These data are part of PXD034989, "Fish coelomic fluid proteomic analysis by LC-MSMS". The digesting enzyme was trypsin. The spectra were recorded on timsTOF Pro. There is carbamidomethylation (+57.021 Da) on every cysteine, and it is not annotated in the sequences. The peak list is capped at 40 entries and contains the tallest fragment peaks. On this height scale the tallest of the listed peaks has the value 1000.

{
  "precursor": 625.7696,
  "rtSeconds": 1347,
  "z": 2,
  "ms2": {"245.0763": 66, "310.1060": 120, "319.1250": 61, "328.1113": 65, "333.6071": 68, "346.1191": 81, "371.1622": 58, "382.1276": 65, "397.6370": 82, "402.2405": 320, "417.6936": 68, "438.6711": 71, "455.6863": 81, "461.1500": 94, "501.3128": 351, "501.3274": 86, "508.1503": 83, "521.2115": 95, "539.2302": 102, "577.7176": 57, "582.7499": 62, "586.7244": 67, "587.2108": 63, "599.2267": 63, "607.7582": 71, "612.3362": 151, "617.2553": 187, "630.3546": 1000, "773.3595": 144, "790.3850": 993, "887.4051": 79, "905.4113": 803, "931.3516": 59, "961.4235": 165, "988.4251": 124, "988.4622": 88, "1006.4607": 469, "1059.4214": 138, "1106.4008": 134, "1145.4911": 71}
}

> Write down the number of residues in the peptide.
The peptide is 10 residues long.

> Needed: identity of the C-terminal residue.
Arginine (R).

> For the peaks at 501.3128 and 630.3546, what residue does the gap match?
The gap amounts to 129.0418; the matching residue is glutamate (E) at residue mass 129.0426.

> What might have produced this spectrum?
DETDCEVINR
Confidence in the match: secure, 99%

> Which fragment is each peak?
{"b2": 245.0763, "b3-H2O": 328.1113, "b3": 346.1191, "y3": 402.2405, "b4": 461.1500, "y4": 501.3128, "parent-NH3^2+": 617.2553, "y5": 630.3546, "y6-NH3": 773.3595, "y6": 790.3850, "y7-H2O": 887.4051, "y7": 905.4113, "y8": 1006.4607}

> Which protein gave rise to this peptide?
Complement component C8 alpha chain (c8a, A0A6P6JSY5, Carassius auratus), residues 143 to 152 (not unique: other genes encoding it, 5).

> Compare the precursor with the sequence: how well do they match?
The calculated m/z is 625.7695, so the error is +0.1 ppm.

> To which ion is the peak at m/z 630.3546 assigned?
The ion y5 accounts for m/z 630.3546: the last 5 residues (EVINR), charge 1+.

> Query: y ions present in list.
y3, y4, y5, y6, y7 and y8.